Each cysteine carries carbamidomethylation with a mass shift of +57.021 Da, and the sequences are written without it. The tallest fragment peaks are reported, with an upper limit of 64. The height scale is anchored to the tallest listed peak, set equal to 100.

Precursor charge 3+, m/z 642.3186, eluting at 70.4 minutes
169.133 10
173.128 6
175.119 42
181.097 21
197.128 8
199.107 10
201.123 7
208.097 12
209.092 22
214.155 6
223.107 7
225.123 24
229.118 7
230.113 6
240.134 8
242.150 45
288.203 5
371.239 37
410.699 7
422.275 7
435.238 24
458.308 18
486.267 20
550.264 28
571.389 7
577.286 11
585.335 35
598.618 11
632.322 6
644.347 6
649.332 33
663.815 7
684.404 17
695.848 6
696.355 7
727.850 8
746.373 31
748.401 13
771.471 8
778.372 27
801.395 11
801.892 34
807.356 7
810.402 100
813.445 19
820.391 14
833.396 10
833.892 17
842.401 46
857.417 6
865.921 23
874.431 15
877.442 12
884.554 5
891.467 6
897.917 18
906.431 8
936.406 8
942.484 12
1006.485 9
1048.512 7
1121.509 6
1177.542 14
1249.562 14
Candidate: no reliable match

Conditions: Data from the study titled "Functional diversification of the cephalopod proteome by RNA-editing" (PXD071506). Organisms in this study: Homo sapiens and Doryteuthis pealeii. The proteins had been digested by trypsin. Fragmentation was carried out by HCD, with Orbitrap Exploris 480 as the instrument.